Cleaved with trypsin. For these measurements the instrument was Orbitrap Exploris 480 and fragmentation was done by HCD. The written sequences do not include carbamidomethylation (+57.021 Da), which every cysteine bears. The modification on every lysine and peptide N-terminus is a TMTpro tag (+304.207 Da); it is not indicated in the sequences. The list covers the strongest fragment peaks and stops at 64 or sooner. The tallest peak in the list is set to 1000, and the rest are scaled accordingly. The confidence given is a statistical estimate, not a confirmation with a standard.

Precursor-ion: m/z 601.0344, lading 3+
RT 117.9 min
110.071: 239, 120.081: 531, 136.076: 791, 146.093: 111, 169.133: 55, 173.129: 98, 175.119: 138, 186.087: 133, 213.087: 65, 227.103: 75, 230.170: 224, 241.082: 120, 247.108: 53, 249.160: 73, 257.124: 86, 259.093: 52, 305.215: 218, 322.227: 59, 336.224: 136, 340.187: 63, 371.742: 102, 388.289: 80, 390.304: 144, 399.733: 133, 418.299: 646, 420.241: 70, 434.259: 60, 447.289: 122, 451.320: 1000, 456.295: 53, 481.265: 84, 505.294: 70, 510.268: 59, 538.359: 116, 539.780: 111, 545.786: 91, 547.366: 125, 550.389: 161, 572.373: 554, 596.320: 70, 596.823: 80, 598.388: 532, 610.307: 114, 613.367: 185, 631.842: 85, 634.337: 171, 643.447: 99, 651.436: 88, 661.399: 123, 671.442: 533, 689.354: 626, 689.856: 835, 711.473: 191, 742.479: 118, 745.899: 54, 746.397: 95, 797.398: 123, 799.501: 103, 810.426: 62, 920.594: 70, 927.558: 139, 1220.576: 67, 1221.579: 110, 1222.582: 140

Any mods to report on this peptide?
No.

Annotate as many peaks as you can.
120.081	Imm-F
136.076	Imm-Y
186.087	int(GQ)
257.124	int(AGQ)
305.215	intact tag
390.304	a1
418.299	b1
451.320	y1
510.268	int(PGVAGQ)
572.373	b3
598.388	y2
643.447	a4
671.442	b4
711.473	y3
742.479	b5
799.501	b6
927.558	b7

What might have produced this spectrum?
1. LPGVAGQYLFK [near certain, 99%]

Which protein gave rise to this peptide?
RNA N(6)-adenosine-methyltransferase METTL16 (METTL16, Q86W50), residues 507 to 517.

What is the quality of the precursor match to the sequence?
That is an error of +1.0 ppm, since the calculated m/z is 601.0338.

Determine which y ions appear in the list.
y1, y2 and y3.